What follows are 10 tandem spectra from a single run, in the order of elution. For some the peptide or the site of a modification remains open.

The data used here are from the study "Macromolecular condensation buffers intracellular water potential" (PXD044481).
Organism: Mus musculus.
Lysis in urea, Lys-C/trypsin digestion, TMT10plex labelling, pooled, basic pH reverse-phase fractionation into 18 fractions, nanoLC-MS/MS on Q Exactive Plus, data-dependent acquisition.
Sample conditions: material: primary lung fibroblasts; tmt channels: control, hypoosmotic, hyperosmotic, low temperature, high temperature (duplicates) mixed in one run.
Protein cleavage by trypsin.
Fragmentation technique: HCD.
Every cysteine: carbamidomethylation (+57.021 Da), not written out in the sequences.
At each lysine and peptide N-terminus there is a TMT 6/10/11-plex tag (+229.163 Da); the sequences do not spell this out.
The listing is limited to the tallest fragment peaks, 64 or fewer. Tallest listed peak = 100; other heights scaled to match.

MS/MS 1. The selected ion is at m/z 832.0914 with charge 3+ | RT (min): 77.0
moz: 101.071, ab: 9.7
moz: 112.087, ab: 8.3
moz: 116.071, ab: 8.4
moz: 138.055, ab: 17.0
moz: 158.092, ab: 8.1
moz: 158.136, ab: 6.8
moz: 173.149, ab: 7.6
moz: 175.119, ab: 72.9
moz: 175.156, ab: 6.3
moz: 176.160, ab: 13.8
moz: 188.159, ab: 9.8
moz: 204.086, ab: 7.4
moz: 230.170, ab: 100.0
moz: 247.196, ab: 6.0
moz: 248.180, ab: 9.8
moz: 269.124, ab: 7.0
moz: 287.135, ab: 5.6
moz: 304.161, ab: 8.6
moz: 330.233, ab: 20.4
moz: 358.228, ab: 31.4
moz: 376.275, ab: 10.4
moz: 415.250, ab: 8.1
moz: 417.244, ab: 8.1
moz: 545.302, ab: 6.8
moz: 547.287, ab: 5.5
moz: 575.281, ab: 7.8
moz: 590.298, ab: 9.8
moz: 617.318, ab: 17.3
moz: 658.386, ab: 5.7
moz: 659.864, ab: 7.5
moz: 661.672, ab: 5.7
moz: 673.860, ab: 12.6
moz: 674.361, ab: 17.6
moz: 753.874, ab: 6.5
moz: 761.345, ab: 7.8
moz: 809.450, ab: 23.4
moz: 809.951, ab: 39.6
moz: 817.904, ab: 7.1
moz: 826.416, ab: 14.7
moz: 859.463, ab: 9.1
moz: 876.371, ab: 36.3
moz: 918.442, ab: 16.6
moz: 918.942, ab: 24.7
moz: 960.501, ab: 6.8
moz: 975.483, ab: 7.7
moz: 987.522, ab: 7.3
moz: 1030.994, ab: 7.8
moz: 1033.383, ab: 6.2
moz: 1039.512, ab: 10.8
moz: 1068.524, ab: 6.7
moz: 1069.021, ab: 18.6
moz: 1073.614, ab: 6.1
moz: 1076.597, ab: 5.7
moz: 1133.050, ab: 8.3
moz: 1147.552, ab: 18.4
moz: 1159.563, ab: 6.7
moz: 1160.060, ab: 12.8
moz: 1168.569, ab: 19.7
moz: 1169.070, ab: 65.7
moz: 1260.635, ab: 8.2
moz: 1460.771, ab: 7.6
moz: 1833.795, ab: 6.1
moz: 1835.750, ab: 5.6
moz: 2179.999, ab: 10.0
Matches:
1. QGCGEDKICQSNLQLER with an M+1 precursor (moderate)
2. QGCGQ[Deamidated]DKICQSNLQLER with an M+1 precursor (very weak)
Fragment ions (first sequence):
ion	m/z
immonium Q	101.071
immonium R-NH3	112.087
y1-NH3	158.092
y1	175.119
tag ion	230.170
y2-NH3	287.135
y2	304.161
a1	330.233
b1	358.228
b2	415.250
y3	417.244
y4	545.302
a3	547.287
b3	575.281
b7²⁺	617.318
y5	658.386
b8²⁺	673.860
b8²⁺ iso1	674.361
b9²⁺	753.874
b5	761.345
y11²⁺	809.450
y11²⁺ iso1	809.951
b10²⁺	817.904
y7	859.463
b6	876.371
b12²⁺	918.442
b12²⁺ iso1	918.942
y8	987.522
y16²⁺	1068.524
y16²⁺ iso1	1069.021
y9	1147.552
y10	1260.635

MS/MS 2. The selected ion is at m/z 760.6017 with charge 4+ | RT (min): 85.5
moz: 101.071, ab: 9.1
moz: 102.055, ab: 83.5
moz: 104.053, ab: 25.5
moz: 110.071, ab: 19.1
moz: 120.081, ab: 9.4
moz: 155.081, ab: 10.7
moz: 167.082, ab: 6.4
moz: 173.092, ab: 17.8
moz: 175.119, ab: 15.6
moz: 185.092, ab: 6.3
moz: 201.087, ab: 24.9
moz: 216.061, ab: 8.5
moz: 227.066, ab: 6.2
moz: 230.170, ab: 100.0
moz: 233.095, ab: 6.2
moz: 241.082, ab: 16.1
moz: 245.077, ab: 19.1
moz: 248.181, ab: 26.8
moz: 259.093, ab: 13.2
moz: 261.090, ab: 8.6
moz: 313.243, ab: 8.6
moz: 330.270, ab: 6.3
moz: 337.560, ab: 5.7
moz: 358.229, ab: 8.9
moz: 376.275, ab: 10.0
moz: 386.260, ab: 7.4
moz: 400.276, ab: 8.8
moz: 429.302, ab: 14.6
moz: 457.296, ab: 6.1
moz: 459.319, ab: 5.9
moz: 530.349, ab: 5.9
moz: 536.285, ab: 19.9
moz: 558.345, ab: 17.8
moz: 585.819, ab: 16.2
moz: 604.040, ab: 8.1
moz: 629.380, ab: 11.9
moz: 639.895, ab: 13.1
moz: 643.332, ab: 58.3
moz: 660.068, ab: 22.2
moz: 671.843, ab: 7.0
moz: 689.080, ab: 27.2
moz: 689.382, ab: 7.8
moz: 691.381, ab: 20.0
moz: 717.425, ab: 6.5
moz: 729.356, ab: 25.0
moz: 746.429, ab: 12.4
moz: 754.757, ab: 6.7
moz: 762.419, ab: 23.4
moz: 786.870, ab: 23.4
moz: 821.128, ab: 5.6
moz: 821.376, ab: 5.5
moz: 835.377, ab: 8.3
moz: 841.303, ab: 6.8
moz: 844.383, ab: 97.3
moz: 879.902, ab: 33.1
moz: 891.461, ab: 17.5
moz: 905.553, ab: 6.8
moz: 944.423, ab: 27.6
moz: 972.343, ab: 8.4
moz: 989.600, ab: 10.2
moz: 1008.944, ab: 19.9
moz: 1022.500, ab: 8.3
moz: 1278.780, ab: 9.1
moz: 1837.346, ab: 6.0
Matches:
1. LERENAEVDGDDDAEEMEAKAED with an M+1 precursor (very strong)
Fragment ions:
ion	m/z
immonium E	102.055
immonium M	104.053
internal AE-CO	173.092
internal AE	201.087
tag ion	230.170
internal EM-CO	233.095
internal EE-H2O	241.082
y2-H2O	245.077
internal EE	259.093
internal EM	261.090
internal AK	429.302
b7²⁺	536.285
internal EAK	558.345
b8²⁺	585.819
internal EAKA	629.380
b9²⁺	643.332
b10²⁺	671.843
internal MEAK	689.382
y4	691.381
b11²⁺	729.356
y5	762.419
b12²⁺	786.870
b13-H2O²⁺	835.377
b13²⁺	844.383
b14²⁺	879.902
y6	891.461
b15²⁺	944.423
b16²⁺	1008.944
y7	1022.500

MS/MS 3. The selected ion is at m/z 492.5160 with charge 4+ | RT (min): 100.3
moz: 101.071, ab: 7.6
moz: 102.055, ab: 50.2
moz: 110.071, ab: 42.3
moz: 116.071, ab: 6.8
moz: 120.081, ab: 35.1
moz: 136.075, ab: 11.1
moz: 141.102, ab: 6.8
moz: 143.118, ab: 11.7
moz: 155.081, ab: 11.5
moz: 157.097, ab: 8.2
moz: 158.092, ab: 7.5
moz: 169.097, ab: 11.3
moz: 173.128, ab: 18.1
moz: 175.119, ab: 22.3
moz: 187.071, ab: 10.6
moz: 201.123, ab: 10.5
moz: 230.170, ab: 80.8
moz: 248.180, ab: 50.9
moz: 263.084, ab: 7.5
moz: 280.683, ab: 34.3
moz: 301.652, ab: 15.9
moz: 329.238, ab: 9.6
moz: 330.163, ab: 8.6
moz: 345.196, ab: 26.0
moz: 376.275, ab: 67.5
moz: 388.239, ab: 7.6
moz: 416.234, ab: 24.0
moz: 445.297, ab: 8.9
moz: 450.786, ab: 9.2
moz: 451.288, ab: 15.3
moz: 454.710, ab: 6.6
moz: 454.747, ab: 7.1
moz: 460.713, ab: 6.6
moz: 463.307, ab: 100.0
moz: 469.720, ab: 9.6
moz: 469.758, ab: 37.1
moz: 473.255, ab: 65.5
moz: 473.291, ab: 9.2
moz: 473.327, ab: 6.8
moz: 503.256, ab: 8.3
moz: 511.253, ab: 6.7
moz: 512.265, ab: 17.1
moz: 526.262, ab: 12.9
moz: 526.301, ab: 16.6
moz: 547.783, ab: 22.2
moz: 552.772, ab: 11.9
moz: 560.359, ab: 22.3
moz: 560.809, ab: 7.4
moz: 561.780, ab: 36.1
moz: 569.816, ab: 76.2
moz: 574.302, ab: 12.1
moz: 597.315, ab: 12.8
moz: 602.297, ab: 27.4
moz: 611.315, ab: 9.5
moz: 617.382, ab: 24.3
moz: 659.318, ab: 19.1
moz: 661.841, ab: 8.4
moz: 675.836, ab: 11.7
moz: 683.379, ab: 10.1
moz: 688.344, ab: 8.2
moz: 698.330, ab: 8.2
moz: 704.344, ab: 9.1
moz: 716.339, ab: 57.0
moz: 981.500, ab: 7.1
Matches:
1. DAGEGGLSLAVEGPSK with a sodium ion in place of a proton (+21.982 Da) (unlocalised) (strong)
Fragment ions:
ion	m/z
immonium E	102.055
internal GP	155.081
internal LS-CO	173.128
internal GE	187.071
internal LS	201.123
tag ion	230.170
y3²⁺	280.683
b1	345.196
y1	376.275
a2	388.239
b2	416.234
y2-H2O	445.297
y2	463.307
y7²⁺	469.758
b3	473.255
y8²⁺	526.301
y3	560.359
y9-H2O²⁺	560.809
y9²⁺	569.816
a4	574.302
b4	602.297
y4	617.382
b5	659.318
y12²⁺	683.379
a6	688.344
b6-H2O	698.330
b6	716.339

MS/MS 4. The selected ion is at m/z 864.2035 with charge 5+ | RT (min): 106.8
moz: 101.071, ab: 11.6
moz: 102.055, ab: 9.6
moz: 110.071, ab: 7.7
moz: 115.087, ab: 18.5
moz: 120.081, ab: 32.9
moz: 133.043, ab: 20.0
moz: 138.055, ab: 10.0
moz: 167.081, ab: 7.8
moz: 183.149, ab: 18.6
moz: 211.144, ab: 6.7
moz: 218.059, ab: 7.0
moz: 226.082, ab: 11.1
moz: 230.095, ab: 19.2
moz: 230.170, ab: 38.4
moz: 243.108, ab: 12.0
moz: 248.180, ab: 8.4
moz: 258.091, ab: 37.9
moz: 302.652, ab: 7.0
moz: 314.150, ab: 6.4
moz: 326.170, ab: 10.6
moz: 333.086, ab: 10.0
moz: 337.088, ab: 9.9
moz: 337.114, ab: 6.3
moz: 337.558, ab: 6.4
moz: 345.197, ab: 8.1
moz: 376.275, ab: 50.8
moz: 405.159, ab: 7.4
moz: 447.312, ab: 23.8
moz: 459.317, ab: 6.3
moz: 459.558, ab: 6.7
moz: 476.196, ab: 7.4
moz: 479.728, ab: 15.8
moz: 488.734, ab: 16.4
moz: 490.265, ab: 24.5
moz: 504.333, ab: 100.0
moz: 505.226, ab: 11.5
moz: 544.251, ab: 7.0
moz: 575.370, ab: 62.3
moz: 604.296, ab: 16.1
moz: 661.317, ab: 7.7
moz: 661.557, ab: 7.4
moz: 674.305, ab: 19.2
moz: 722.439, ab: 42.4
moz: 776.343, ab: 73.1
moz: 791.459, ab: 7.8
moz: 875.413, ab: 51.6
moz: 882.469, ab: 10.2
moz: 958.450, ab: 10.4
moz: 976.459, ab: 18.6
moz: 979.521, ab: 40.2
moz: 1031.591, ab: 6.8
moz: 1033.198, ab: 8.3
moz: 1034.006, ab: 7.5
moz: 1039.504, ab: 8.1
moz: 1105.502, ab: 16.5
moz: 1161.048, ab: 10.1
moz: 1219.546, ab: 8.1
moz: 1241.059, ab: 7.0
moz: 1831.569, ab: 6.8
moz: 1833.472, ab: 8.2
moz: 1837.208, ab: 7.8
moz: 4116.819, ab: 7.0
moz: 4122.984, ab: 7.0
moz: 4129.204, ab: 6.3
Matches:
1. DCVGDVTENQVCNKQDCPIDGCLSN[Deamidated]PCFAGAK (moderate)
2. DCVGDVTENQVCNKQDCPIDGCLSNPCFAGAK with an M+1 precursor (very weak)
Deamidation and a 13C precursor both add about 1 Da.
Fragment ions (first sequence):
ion	m/z
immonium Q	101.071
immonium E	102.055
immonium F	120.081
immonium C(cam)	133.043
internal PI-CO	183.149
internal PI	211.144
internal GC	218.059
internal CP-CO	230.095
tag ion	230.170
internal NQ	243.108
internal CP	258.091
internal PID	326.170
internal DGC	333.086
b1	345.197
y1	376.275
internal PCF	405.159
y2	447.312
internal PCFA	476.196
y7²⁺	490.265
y3	504.333
b2	505.226
y4	575.370
b3	604.296
b4	661.317
y5	722.439
b5	776.343
b6	875.413
y6	882.469
b7-H2O	958.450
b7	976.459
y7	979.521
b14²⁺	1039.504
b8	1105.502
b16²⁺	1161.048
b9	1219.546
b17²⁺	1241.059

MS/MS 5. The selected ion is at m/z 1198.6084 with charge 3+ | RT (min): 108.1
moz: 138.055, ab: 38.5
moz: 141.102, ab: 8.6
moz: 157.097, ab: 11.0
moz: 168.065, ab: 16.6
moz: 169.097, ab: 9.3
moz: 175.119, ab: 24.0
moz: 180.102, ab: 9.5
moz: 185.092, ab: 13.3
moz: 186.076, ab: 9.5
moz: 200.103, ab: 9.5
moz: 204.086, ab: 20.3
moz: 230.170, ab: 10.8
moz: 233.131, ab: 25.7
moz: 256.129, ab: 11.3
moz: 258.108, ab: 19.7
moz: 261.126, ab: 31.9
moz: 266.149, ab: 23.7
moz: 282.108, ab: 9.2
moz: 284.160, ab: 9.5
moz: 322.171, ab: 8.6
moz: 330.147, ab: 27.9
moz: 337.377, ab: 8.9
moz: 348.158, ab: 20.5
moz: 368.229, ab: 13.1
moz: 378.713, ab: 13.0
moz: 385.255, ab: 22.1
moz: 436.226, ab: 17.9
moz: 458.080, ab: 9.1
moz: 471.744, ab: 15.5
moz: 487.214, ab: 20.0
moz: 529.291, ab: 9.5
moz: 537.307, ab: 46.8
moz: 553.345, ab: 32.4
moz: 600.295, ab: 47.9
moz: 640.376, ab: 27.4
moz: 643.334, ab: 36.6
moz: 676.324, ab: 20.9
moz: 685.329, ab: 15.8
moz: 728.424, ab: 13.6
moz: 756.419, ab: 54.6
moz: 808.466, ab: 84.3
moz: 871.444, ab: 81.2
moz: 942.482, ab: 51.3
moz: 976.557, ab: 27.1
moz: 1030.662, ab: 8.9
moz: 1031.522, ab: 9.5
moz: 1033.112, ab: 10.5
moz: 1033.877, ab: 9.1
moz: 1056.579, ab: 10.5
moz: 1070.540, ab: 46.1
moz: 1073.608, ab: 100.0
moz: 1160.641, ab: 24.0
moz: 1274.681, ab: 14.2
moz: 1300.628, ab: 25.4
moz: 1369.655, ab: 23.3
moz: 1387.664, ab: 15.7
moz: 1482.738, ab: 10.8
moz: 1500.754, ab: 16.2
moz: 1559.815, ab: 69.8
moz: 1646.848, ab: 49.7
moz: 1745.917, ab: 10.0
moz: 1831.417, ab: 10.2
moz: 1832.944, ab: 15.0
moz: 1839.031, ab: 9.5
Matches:
1. ANNNIDAQETSIM[Oxidation]ISVSPSTNSPPAPASPAPIR with an M+1 precursor (very strong)
Fragment ions:
ion	m/z
internal PA-CO	141.102
internal SP-CO	157.097
internal PA	169.097
y1	175.119
internal SP	185.092
internal AQ	200.103
tag ion	230.170
internal IM[Oxidation]-CO	233.131
internal PAS	256.129
internal QE	258.108
internal IM[Oxidation]	261.126
internal PPA	266.149
internal VSP	284.160
internal SIM[Oxidation]-H2O	330.147
internal SIM[Oxidation]	348.158
y3-NH3	368.229
y3	385.255
internal PSTNS	487.214
b3	529.291
y11²⁺	537.307
y5	553.345
y6	640.376
b4	643.334
a5	728.424
b5	756.419
y8	808.466
b6	871.444
b7	942.482
y10	976.557
y11-NH3	1056.579
b8	1070.540
y11	1073.608
y12	1160.641
y13	1274.681
b10	1300.628
b11-H2O	1369.655
b11	1387.664
b12-H2O	1482.738
b12	1500.754
y16	1559.815
y17	1646.848
y18	1745.917
y19	1832.944

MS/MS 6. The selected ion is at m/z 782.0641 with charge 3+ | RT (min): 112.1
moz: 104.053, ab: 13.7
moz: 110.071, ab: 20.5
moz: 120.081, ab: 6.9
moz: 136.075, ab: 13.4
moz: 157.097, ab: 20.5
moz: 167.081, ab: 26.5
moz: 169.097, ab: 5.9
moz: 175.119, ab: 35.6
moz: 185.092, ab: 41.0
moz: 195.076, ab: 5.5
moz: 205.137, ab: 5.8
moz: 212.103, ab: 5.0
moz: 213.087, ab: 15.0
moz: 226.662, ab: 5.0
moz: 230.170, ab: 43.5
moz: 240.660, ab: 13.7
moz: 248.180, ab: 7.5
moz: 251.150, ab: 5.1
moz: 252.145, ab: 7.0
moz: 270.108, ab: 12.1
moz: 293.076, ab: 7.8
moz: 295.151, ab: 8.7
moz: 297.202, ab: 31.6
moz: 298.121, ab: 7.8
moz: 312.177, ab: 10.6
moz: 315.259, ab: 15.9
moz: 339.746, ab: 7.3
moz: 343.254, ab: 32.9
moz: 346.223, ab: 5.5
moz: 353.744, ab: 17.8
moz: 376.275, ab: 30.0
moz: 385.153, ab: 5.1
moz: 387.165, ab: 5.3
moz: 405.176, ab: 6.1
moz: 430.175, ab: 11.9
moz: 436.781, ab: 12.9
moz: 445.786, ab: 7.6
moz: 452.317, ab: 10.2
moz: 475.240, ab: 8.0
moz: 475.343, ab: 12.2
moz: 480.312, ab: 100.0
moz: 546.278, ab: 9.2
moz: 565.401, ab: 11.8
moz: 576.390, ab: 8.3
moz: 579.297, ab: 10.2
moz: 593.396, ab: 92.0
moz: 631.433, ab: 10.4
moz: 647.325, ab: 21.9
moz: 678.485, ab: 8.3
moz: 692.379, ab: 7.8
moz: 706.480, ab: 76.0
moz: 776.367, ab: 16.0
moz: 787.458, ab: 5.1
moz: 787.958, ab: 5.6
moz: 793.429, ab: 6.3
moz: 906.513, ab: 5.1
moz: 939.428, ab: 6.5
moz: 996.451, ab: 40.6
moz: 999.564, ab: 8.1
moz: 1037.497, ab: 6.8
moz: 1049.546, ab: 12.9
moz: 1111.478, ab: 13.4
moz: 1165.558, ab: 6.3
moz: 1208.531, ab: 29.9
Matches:
1. IHLLPSMNPDGYETAYHR with an M+1 precursor (very strong)
Fragment ions:
ion	m/z
immonium M	104.053
immonium H	110.071
immonium Y	136.075
internal PS-CO	157.097
internal PS-H2O	167.081
y1	175.119
internal PS	185.092
internal NP	212.103
internal PD	213.087
tag ion	230.170
b2²⁺	240.660
internal HL	251.150
internal PDG	270.108
y2-NH3	295.151
b3²⁺	297.202
y2	312.177
a1	315.259
b1	343.254
b4²⁺	353.744
internal PSMN	430.175
b6-H2O²⁺	436.781
b6²⁺	445.786
a2	452.317
y3	475.240
b2	480.312
y4	546.278
a3	565.401
b3	593.396
y5	647.325
a4	678.485
b4	706.480
y6	776.367
y7	939.428
y8	996.451
y9	1111.478
y10	1208.531

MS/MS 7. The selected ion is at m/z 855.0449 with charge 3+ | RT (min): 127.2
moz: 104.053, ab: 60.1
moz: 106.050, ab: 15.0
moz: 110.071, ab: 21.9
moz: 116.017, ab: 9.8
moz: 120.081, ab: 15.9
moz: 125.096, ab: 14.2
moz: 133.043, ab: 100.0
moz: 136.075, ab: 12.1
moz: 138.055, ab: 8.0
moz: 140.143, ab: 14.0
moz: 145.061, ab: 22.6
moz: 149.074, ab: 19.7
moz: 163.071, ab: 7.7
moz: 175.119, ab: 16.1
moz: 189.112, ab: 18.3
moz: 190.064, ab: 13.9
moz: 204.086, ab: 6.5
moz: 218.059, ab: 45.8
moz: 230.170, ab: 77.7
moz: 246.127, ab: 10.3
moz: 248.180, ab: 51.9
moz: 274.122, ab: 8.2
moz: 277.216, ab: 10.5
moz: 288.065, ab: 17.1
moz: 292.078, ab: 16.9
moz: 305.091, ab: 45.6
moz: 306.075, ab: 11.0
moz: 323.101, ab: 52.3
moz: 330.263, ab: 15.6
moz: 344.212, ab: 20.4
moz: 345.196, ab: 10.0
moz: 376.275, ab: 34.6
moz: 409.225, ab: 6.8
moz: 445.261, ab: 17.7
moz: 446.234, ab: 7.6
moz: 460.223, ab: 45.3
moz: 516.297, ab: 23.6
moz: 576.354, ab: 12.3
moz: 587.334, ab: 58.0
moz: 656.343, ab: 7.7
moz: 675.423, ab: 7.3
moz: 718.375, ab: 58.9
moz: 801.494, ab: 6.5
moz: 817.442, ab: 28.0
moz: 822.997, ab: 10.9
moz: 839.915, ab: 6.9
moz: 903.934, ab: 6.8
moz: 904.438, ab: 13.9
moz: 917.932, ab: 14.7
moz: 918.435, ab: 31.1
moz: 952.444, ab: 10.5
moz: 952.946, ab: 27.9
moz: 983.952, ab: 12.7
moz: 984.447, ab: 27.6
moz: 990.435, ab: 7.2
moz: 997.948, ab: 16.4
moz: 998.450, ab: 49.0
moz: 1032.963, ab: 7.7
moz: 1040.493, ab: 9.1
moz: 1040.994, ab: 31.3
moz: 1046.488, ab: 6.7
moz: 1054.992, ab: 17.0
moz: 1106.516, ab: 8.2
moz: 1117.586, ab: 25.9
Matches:
1. NTAAMVCSLENREECLMCGS with an M+2 precursor (very strong)
Fragment ions:
ion	m/z
immonium M	104.053
y1	106.050
immonium C(cam)	133.043
y2-H2O	145.061
y2	163.071
tag ion	230.170
internal AAM	274.122
y3-H2O	305.091
y3	323.101
b1	344.212
b2	445.261
internal VCSL	460.223
b3	516.297
b4	587.334
b5	718.375
b6	817.442
b14²⁺	917.932
b14²⁺ iso1	918.435
b15²⁺	997.948
b15²⁺ iso1	998.450
b8-H2O	1046.488

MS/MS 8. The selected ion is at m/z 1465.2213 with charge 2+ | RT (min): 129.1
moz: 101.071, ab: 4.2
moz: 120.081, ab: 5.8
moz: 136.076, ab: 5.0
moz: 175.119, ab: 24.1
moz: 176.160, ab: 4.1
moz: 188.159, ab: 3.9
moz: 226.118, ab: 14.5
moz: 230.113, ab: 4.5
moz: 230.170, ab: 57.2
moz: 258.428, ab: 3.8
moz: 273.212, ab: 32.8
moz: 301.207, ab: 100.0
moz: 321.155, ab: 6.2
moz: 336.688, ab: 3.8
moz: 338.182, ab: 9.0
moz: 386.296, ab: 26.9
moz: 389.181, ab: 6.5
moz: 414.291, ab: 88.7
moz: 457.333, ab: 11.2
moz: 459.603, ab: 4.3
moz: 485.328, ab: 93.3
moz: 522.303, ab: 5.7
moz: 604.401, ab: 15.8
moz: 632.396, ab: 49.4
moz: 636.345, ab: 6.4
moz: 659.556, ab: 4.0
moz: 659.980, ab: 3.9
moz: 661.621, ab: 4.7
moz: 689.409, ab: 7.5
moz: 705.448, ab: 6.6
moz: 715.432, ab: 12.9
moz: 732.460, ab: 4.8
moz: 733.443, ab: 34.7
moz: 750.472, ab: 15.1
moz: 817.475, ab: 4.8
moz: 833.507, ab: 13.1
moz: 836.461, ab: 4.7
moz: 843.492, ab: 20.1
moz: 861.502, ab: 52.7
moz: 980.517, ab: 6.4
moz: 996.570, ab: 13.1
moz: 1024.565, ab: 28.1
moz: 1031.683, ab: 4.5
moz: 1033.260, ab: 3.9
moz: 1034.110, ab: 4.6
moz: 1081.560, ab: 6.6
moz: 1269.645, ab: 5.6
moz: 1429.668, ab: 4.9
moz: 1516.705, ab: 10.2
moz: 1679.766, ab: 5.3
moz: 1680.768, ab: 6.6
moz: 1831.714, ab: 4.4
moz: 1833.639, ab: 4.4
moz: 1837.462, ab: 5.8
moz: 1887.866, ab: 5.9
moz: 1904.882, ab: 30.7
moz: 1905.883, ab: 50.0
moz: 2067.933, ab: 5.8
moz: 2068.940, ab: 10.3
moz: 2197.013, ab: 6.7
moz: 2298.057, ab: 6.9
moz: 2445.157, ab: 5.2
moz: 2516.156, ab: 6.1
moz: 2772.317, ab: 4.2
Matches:
1. AIAFTQYPQYSCSTTGSSLNAIYR with an M+1 precursor (strong)
Fragment ions:
ion	m/z
immonium Q	101.071
immonium F	120.081
immonium Y	136.076
y1	175.119
internal PQ	226.118
internal TQ	230.113
tag ion	230.170
a1	273.212
b1	301.207
y2-NH3	321.155
y2	338.182
a2	386.296
internal QYP	389.181
b2	414.291
a3	457.333
b3	485.328
y4	522.303
a4	604.401
b4	632.396
y5	636.345
a5	705.448
b5-H2O	715.432
b5	733.443
a6	833.507
y7	836.461
b6-H2O	843.492
b6	861.502
y9	980.517
a7	996.570
b7	1024.565
y10	1081.560
y12	1269.645
y13	1429.668
y14	1516.705
y15	1679.766
y15 iso1	1680.768
y17-NH3	1887.866
y17	1904.882
y17 iso1	1905.883
y18	2067.933
y18 iso1	2068.940

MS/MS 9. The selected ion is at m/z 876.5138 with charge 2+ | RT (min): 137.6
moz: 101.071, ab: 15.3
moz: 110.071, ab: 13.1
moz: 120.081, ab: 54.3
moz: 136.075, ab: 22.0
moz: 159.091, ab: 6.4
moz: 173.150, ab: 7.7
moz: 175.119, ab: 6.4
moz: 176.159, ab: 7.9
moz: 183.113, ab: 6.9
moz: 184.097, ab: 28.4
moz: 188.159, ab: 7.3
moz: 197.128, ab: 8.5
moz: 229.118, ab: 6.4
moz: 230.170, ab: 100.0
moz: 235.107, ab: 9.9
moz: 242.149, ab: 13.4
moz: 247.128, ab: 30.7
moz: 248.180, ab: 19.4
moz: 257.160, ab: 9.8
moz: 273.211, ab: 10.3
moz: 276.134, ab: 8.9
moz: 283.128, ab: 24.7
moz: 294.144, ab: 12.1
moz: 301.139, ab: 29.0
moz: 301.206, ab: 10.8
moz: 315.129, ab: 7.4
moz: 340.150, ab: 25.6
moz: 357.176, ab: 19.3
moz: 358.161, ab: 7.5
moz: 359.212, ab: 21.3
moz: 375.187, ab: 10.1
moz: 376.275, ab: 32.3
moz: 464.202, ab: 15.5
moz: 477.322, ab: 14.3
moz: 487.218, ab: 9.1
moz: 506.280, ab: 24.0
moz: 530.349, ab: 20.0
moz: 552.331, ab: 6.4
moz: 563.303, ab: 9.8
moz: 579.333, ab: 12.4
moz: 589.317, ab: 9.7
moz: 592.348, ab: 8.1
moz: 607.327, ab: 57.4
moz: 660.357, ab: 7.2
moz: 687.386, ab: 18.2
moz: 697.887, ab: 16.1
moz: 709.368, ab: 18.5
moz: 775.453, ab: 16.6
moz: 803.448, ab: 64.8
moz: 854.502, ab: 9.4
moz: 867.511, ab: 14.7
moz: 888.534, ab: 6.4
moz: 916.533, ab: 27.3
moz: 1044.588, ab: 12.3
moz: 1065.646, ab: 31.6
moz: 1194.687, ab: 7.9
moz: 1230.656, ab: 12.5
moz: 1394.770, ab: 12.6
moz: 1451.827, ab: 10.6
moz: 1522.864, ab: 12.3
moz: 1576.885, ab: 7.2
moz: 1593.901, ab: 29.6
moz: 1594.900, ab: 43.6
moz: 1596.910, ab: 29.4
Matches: not identified

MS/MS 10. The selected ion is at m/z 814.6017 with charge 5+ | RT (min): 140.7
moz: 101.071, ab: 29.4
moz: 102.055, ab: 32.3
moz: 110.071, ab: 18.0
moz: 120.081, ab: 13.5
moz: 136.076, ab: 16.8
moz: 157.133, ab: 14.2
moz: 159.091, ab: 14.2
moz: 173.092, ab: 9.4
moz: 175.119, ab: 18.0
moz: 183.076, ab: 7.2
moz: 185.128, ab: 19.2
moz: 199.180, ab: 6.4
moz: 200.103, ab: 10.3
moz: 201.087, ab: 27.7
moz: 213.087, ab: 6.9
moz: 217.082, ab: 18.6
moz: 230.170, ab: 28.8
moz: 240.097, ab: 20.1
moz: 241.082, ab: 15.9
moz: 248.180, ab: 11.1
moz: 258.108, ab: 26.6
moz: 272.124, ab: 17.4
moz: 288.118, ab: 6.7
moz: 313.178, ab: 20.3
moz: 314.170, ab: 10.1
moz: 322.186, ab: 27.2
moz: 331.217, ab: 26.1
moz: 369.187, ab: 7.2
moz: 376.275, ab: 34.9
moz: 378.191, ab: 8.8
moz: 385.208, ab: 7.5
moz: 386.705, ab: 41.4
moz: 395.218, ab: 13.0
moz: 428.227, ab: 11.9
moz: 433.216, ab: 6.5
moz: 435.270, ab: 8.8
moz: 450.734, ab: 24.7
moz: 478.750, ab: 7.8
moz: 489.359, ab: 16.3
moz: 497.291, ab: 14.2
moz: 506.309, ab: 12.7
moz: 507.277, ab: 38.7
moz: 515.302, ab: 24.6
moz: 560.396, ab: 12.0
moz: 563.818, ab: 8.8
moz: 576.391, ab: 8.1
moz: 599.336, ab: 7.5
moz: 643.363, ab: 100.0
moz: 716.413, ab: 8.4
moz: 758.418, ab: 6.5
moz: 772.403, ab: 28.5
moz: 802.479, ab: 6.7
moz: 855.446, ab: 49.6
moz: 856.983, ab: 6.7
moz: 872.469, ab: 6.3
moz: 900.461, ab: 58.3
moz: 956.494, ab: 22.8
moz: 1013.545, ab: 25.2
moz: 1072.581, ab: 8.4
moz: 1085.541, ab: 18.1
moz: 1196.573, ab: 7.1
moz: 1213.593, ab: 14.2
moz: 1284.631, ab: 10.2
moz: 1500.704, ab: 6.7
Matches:
1. TPSQEQLLAEALAAARGEDDDGVSEAQETPDHAIFR with an M+2 precursor (strong)
Fragment ions:
ion	m/z
immonium Q	101.071
immonium E	102.055
immonium H	110.071
immonium F	120.081
internal LA-CO	157.133
internal AE-CO	173.092
y1	175.119
internal AE-H2O	183.076
internal LA	185.128
internal AQ	200.103
internal AE	201.087
internal PD	213.087
internal SE	217.082
tag ion	230.170
internal QE-H2O	240.097
internal QE	258.108
internal AEA	272.124
internal SEA	288.118
internal LAE	314.170
y2	322.186
b1	331.217
internal LAEA	385.208
y7²⁺	428.227
y3	435.270
y8²⁺	478.750
b3-H2O	497.291
y4	506.309
b3	515.302
b4	643.363
b5	772.403
y7	855.446
a6	872.469
b6	900.461
y8	956.494
b7	1013.545
y9	1085.541
y10-NH3	1196.573
y10	1213.593
y11	1284.631
y13	1500.704